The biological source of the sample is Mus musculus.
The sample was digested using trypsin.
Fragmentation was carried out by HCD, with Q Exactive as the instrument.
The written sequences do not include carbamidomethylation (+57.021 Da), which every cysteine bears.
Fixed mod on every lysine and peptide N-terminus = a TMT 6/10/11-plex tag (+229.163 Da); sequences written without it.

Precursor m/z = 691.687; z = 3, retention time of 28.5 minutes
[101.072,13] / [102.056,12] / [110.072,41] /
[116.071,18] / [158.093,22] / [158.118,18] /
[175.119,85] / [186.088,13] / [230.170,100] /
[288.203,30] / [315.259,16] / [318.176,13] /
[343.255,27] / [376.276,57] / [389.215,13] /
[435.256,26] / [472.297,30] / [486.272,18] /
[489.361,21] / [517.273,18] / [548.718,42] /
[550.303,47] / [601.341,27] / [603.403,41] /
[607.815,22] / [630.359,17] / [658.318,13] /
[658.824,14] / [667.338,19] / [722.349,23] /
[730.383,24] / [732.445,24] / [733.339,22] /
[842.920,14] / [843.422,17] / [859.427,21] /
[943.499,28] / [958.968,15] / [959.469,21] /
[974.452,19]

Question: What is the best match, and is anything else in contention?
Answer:
- LEEEEDRGQQLQAE(+14.02)R - 90%

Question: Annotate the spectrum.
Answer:
- y1 +R, 175.119
- y2 +E(+14.02), 318.176
- y3 +A, 389.215
- y4 +Q, 517.273
- y5 +L, 630.359
- y8 +GQQ, 943.499
- y9^2+ +R, 550.303
- y10^2+ +D, 607.815
- b1 +L, 343.255
- b2 +E, 472.297
- b3 +E, 601.341
- b4 +E, 730.383
- b5 +E, 859.427
- b6 +D, 974.452
- b9^2+ +RGQ, 658.318
- b10^2+ +Q, 722.349
- b12^2+ +LQ, 842.920
- y1-NH3, 158.093
- a1, 315.259
- internal GQ, 186.088
- immonium Q, 101.072
- immonium E, 102.056
- tag ion, 230.170
- b9^2+ 13C, 658.824
- b12^2+ 13C, 843.422

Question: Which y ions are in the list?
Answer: y1, y2, y3, y4, y5, y8, y9 and y10.